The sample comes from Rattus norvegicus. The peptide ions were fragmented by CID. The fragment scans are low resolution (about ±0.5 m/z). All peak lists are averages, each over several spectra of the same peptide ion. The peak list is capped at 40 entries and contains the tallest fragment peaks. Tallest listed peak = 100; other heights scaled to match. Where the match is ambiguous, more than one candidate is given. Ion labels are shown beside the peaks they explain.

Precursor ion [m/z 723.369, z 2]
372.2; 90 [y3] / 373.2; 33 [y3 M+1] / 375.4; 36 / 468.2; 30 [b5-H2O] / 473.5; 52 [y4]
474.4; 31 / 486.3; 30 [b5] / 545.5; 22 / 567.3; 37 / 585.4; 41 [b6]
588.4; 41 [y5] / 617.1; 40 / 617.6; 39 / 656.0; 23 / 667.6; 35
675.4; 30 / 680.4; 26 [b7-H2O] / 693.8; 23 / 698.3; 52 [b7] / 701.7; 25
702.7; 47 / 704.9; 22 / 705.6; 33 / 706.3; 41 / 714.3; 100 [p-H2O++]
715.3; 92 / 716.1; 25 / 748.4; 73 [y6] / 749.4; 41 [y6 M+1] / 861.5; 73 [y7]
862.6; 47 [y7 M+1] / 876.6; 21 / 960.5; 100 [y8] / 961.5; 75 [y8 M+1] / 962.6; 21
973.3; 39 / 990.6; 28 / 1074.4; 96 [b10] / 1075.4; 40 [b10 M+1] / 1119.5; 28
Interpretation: ADISVVIC(cam)DTPQK
Certainty: 99%
Not ruled out: n/a
Modifications: carbamidomethylation on C8 | Intensity explained: 58% | Cleavages seen: 6 of 12 | Protein match: Long-chain-fatty-acid--CoA ligase 5 (Acsl5, O88813) | Protein positions: 178-190 | Protein's organism: Rattus norvegicus